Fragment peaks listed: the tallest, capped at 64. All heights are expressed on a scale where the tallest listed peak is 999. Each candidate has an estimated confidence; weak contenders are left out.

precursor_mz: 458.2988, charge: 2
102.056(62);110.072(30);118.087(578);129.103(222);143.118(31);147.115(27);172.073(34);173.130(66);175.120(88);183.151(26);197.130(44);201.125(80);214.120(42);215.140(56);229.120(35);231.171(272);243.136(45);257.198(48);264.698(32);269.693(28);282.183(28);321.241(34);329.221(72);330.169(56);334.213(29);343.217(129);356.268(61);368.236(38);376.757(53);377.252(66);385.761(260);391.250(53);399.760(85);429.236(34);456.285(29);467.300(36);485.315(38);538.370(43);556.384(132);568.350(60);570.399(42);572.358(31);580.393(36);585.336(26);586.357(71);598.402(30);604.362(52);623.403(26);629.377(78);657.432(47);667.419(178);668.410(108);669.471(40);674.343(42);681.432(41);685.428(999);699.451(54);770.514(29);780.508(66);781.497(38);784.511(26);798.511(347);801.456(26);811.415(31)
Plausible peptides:
1. KKVTVEIV [98%]
Formula: C42H78N10O12; Precursor error: +3.3 ppm; Explained intensity: 64%; Backbone bonds with an ion: 5 of 7; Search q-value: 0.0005; Source protein: RNA-binding protein KhpA (khpA, A0A1M6KUH4); Position in protein: 68-75; Neutral mass: 914.583 Da; Residues the ladder does not order: T4-V5
Assignments: {"b6+": 685.428, "y1+": 118.087, "b7+": 798.511, "y2+": 231.171, "b6-H2O+": 667.419, "b5+": 556.384, "b6++": 343.217, "b7++": 399.760, "internal VT": 201.125, "internal KVT": 329.221, "internal VT-CO": 173.130, "b7-H2O+": 780.508, "imm. E": 102.056, "b3+": 356.268, "internal TVE": 330.169, "internal EI-CO": 215.140, "b7-NH3++": 391.250, "b2+": 257.198, "a6+": 657.432, "internal EI": 243.136, "b5-H2O+": 538.370, "internal VE": 229.120, "internal VTVE": 429.236, "a7+": 770.514, "b6-H2O++": 334.213, "b5-H2O++": 269.693}

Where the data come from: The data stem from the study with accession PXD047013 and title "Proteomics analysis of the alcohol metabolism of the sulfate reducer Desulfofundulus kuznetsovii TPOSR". This one is from Desulfofundulus sp. TPOSR. Peptides were produced with trypsin as the protease. How were the spectra acquired? On Orbitrap Exploris 480, using HCD.